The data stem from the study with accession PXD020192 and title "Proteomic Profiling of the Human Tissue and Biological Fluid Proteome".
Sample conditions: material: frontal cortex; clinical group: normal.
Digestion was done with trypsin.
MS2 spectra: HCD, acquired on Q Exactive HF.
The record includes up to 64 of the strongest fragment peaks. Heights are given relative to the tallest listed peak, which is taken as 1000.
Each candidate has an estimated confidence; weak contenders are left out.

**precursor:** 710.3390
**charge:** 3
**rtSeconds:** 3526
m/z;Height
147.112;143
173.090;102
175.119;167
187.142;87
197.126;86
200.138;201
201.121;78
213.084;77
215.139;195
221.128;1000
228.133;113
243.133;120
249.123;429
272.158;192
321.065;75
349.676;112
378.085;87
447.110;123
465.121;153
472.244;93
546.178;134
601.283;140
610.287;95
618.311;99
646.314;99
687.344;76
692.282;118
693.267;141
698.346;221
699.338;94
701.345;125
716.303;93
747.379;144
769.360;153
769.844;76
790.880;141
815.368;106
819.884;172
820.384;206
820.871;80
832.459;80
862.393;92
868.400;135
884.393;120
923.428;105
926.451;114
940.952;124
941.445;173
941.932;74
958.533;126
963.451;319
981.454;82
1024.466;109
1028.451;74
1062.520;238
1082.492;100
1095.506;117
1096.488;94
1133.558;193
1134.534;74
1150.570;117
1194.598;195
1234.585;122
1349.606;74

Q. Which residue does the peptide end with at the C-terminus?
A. The residue is arginine (R).

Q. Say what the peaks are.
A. 175.119 -> y1; 747.379 -> y5; 963.451 -> y7; 1062.520 -> y8; 1133.558 -> y9; 769.360 -> y13^2+; 819.884 -> y14^2+; 940.952 -> y16^2+; 249.123 -> b2; 221.128 -> a2; 272.158 -> internal-TAV; 820.384 -> y14^2+ M+1

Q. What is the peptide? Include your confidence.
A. TFLETSTDTAVTN(+0.98)EWEKR [very high, 99%]

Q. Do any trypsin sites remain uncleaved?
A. missed=1; after K17.

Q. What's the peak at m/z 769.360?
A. The signal at m/z 769.360 corresponds to y13^2+, namely the last 13 residues (STDTAVTNEWEKR), charge 2+.